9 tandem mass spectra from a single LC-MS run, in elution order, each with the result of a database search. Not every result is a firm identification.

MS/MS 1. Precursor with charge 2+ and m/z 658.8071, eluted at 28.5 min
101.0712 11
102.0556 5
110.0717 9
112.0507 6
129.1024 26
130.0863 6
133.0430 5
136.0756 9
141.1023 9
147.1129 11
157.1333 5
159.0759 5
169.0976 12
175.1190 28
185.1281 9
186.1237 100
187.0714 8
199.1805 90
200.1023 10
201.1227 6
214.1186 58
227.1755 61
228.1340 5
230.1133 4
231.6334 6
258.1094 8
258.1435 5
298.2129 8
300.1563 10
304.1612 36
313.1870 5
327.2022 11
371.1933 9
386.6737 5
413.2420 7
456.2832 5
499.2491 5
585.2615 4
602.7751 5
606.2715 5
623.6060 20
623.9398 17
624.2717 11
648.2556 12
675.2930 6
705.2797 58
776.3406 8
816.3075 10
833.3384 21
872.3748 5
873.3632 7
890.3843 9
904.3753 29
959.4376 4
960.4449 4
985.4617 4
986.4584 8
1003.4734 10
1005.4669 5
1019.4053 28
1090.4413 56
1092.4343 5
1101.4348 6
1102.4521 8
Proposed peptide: LLADAQGGDD[Carbamidomethyl]ER
Probability: 35%
Could also be: LLADAQGGD[Carbamidomethyl]DER (35%)
Assignments under the best match: 175.1190 = y1, 304.1612 = y2, 648.2556 = y5, 705.2797 = y6, 833.3384 = y7, 904.3753 = y8, 1019.4053 = y9, 1090.4413 = y10, 227.1755 = b2, 298.2129 = b3, 413.2420 = b4, 816.3075 = y7-NH3, 199.1805 = a2, 157.1333 = internal LA-CO, 159.0759 = internal AD-CO, 185.1281 = internal LA, 187.0714 = internal AD, 200.1023 = internal AQ, 258.1094 = internal ADA, 300.1563 = internal LAD, 371.1933 = internal LADA, 101.0712 = Imm-Q, 102.0556 = Imm-E

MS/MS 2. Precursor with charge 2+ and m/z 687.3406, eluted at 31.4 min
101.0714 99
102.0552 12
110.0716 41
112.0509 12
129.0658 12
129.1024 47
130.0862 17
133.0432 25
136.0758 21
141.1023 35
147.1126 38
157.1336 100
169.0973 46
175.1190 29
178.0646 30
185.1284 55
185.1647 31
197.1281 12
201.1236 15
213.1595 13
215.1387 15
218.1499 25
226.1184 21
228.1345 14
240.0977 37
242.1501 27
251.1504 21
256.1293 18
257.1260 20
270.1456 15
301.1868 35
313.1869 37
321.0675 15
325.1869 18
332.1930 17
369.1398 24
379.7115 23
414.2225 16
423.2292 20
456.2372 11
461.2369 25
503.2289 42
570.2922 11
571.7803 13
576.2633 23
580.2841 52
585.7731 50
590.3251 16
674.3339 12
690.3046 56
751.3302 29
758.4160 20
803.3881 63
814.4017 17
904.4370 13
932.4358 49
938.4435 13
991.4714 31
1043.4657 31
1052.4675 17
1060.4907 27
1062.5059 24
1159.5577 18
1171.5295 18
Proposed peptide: ALQQEINDENAK via the M+1 peak
Probability: 99%
PTMs: none
Explained intensity: 46%
Backbone bonds with an ion: 10 of 11
Assignments: 147.1126 = y1, 218.1499 = y2, 332.1930 = y3, 461.2369 = y4, 576.2633 = y5, 690.3046 = y6, 803.3881 = y7, 932.4358 = y8, 1060.4907 = y9, 185.1284 = b2, 313.1869 = b3, 570.2922 = b5, 129.1024 = y1-H2O, 130.0862 = y1-NH3, 201.1236 = y2-NH3, 1043.4657 = y9-NH3, 1171.5295 = y10-NH3, 585.7731 = y10-H2O(2+), 157.1336 = a2, 101.0714 = Imm-Q, 102.0552 = Imm-E

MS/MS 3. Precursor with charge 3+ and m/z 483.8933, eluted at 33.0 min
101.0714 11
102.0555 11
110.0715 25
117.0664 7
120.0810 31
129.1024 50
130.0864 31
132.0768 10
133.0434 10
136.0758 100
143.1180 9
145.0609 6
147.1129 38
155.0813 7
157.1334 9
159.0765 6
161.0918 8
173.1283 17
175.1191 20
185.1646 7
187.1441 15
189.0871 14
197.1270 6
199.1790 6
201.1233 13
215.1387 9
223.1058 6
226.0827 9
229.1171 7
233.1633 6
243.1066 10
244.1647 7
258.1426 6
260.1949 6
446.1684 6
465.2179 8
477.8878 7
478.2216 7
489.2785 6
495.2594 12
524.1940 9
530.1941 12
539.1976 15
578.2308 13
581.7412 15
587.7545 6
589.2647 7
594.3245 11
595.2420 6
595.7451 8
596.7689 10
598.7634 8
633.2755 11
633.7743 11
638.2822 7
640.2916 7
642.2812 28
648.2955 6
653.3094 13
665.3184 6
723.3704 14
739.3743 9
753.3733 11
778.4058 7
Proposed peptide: GSLNENEHASILK, carrying a calcium ion in place of two protons (+37.947 Da) at an undetermined site
Probability: 40%
Assignments: 147.1129 = y1, 260.1949 = y2, 187.1441 = y3(2+), 596.7689 = y10(2+), 653.3094 = y11(2+), 145.0609 = b2, 258.1426 = b3, 539.1976 = b10(2+), 595.7451 = b11(2+), 129.1024 = y1-H2O, 130.0864 = y1-NH3, 587.7545 = y10-H2O(2+), 530.1941 = b10-H2O(2+), 117.0664 = a2, 477.8878 = prec-H2O(3+), 478.2216 = prec-NH3(3+), 102.0555 = Imm-E, 110.0715 = Imm-H

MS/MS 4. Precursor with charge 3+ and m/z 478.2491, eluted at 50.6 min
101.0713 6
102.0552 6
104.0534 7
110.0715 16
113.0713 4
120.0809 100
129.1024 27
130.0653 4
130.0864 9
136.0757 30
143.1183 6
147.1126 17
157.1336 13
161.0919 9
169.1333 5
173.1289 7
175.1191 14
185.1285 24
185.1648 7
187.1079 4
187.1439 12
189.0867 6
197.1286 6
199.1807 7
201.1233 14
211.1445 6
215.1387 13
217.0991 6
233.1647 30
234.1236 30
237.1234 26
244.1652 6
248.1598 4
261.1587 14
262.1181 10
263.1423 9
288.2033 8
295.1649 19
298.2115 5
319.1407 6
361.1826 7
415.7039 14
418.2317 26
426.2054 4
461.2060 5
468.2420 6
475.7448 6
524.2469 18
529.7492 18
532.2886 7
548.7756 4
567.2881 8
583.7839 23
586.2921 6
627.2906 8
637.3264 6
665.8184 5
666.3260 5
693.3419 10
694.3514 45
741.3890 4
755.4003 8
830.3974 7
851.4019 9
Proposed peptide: FLLPMHGGETTTK via the M+1 peak
Probability: 99%
PTMs: none
Explained intensity: 44%
Backbone bonds with an ion: 6 of 12
Assignments: 147.1126 = y1, 248.1598 = y2, 693.3419 = y7, 830.3974 = y8, 415.7039 = y8(2+), 529.7492 = y10(2+), 586.2921 = y11(2+), 261.1587 = b2, 129.1024 = y1-H2O, 130.0864 = y1-NH3, 583.7839 = b11-H2O(2+), 233.1647 = a2, 102.0552 = Imm-E, 104.0534 = Imm-M, 110.0715 = Imm-H, 120.0809 = Imm-F, 694.3514 = y7 iso1

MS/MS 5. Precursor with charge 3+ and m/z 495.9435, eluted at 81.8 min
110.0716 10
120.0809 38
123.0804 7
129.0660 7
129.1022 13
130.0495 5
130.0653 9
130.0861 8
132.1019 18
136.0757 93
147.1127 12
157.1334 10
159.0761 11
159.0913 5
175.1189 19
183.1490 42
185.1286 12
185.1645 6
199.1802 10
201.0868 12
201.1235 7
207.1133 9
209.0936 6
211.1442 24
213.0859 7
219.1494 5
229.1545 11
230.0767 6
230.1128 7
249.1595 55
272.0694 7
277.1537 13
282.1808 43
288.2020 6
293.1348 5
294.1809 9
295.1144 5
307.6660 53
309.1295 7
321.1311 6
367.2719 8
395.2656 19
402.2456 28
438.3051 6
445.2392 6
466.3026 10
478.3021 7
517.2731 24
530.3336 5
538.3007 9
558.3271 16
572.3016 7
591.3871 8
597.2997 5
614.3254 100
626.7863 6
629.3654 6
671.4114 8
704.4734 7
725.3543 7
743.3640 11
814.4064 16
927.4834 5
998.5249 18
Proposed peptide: YLPIALAEPDNLR via the M+1 peak
Probability: 99%
PTMs: none
Explained intensity: 68%
Backbone bonds with an ion: 10 of 12
Assignments: 175.1189 = y1, 288.2020 = y2, 402.2456 = y3, 517.2731 = y4, 614.3254 = y5, 307.6660 = y5(2+), 743.3640 = y6, 814.4064 = y7, 927.4834 = y8, 998.5249 = y9, 277.1537 = b2, 558.3271 = b5, 671.4114 = b6, 597.2997 = y5-NH3, 725.3543 = y6-H2O, 249.1595 = a2, 530.3336 = a5, 157.1334 = internal IA-CO, 183.1490 = internal LP-CO, 185.1286 = internal IA, 201.0868 = internal AE, 211.1442 = internal LP, 213.0859 = internal PD, 230.0767 = internal DN, 282.1808 = internal PIA, 395.2656 = internal LPIA, 466.3026 = internal PIALA, 136.0757 = Imm-Y

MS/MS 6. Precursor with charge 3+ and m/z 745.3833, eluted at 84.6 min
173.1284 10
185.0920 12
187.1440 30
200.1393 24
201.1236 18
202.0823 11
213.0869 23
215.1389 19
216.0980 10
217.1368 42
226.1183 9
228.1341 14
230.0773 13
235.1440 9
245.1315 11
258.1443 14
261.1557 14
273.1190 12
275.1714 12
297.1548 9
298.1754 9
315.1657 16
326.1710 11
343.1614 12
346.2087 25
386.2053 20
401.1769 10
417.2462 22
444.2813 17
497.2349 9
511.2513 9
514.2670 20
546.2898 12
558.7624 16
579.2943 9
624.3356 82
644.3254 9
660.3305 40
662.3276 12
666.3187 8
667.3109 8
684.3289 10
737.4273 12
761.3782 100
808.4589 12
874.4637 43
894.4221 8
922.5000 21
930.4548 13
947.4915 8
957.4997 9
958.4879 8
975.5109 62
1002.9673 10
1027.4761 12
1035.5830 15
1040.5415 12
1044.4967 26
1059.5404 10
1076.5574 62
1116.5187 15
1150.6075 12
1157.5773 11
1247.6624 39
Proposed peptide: ISNAQSTIDNLTTLTNEAAQK via the M+1 peak
Probability: 99%
PTMs: none
Explained intensity: 61%
Backbone bonds with an ion: 15 of 20
Assignments: 275.1714 = y2, 346.2087 = y3, 417.2462 = y4, 546.2898 = y5, 660.3305 = y6, 761.3782 = y7, 874.4637 = y8, 975.5109 = y9, 1076.5574 = y10, 201.1236 = b2, 315.1657 = b3, 386.2053 = b4, 514.2670 = b5, 930.4548 = b9, 1044.4967 = b10, 1157.5773 = b11, 258.1443 = y2-NH3, 957.4997 = y9-H2O, 958.4879 = y9-NH3, 1059.5404 = y10-NH3, 297.1548 = b3-H2O, 497.2349 = b5-NH3, 684.3289 = b7-H2O, 1027.4761 = b10-NH3, 173.1284 = a2, 187.1440 = internal TI-CO, 200.1393 = internal NL-CO, 202.0823 = internal SN, 215.1389 = internal TI, 216.0980 = internal QS, 228.1341 = internal NL, 230.0773 = internal DN, 273.1190 = internal SNA, 343.1614 = internal IDN, 401.1769 = internal SNAQ

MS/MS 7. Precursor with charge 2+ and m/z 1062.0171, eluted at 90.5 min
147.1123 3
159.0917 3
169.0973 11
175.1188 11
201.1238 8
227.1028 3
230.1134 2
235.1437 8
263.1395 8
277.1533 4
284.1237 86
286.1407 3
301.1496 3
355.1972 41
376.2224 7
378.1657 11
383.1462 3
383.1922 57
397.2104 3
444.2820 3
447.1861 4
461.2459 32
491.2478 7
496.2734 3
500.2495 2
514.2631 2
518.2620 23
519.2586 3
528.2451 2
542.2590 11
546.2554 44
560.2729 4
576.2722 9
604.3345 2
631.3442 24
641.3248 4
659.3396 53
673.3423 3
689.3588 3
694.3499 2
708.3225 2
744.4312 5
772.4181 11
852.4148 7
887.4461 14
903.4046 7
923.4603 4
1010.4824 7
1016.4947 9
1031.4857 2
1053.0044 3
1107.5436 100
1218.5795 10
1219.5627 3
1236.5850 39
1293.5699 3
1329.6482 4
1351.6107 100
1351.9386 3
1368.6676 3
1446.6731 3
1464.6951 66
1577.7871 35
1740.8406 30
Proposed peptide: PADVYLIDEPSAYLDASQR
Probability: 99%
PTMs: none
Mass error: -1.0 ppm
Explained intensity: 91%
Backbone bonds with an ion: 15 of 18
Assignments: 175.1188 = y1, 461.2459 = y4, 576.2722 = y5, 689.3588 = y6, 852.4148 = y7, 923.4603 = y8, 1010.4824 = y9, 1107.5436 = y10, 1236.5850 = y11, 1351.6107 = y12, 1464.6951 = y13, 1577.7871 = y14, 1740.8406 = y15, 169.0973 = b2, 284.1237 = b3, 383.1922 = b4, 546.2554 = b5, 659.3396 = b6, 772.4181 = b7, 887.4461 = b8, 1016.4947 = b9, 1218.5795 = y11-H2O, 1219.5627 = y11-NH3, 1446.6731 = y13-H2O, 528.2451 = b5-H2O, 641.3248 = b6-H2O, 355.1972 = a4, 518.2620 = a5, 631.3442 = a6, 744.4312 = a7, 1053.0044 = prec-H2O(2+), 227.1028 = internal EP, 235.1437 = internal VY-CO, 263.1395 = internal VY, 277.1533 = internal YL, 286.1407 = internal ADV, 376.2224 = internal VYL, 378.1657 = internal DVY, 491.2478 = internal DVYL

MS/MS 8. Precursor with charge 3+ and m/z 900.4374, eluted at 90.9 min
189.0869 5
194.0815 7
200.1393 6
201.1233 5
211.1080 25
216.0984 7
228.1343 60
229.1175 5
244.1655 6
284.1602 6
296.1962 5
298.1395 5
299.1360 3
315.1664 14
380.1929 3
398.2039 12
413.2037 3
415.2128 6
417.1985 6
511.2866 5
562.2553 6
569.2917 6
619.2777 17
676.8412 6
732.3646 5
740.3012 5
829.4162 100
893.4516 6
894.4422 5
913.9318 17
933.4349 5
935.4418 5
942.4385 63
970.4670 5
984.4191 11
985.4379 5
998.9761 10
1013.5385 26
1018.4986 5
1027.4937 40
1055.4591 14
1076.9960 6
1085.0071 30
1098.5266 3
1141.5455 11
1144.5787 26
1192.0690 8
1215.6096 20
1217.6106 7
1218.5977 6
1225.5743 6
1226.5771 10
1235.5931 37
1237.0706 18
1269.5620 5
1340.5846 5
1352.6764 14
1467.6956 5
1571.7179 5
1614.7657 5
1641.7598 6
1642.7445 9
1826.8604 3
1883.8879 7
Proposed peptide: VQSTLDGIGPDFDHAMLAPLGGSNER via the M+2 peak
Probability: 99%
PTMs: none
Explained intensity: 79%
Backbone bonds with an ion: 18 of 25
Assignments: 562.2553 = y5, 619.2777 = y6, 732.3646 = y7, 829.4162 = y8, 415.2128 = y8(2+), 1013.5385 = y10, 1144.5787 = y11, 1215.6096 = y12, 1352.6764 = y13, 676.8412 = y13(2+), 1467.6956 = y14, 1614.7657 = y15, 1826.8604 = y17, 913.9318 = y17(2+), 1883.8879 = y18, 942.4385 = y18(2+), 998.9761 = y19(2+), 1027.4937 = y20(2+), 1085.0071 = y21(2+), 1141.5455 = y22(2+), 1192.0690 = y23(2+), 1235.5931 = y24(2+), 228.1343 = b2, 315.1664 = b3, 933.4349 = y18-H2O(2+), 1018.4986 = y20-H2O(2+), 1226.5771 = y24-H2O(2+), 211.1080 = b2-NH3, 298.1395 = b3-NH3, 398.2039 = b4-H2O, 511.2866 = b5-H2O, 200.1393 = a2, 189.0869 = internal ST, 201.1233 = internal LD-CO, 216.0984 = internal QS, 229.1175 = internal LD, 417.1985 = internal STLD

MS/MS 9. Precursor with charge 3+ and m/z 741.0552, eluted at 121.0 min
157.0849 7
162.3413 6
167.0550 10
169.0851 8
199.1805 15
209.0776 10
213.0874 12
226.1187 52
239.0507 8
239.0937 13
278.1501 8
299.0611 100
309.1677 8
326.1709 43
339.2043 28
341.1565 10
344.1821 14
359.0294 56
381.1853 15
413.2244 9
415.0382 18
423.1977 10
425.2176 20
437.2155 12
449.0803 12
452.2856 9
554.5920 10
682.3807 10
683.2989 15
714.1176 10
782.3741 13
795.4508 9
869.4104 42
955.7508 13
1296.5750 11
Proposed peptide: ETLLPQILLDNTSVEEFMK via the M+1 peak
Probability: 90%
PTMs: none
Explained intensity: 30%
Backbone bonds with an ion: 8 of 18
Assignments: 278.1501 = y2, 425.2176 = y3, 683.2989 = y5, 782.3741 = y6, 869.4104 = y7, 344.1821 = b3, 682.3807 = b6, 795.4508 = b7, 213.0874 = b2-H2O, 326.1709 = b3-H2O, 452.2856 = internal LLPQ

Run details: Taxonomy: Giardia lamblia ATCC 50803. The sample: material: trophozoite cells; medium: TYI-S-33; strain: WB-C6; genotype: parental, metronidazole sensitive. Protease: trypsin. Setup: Q Exactive Plus, HCD.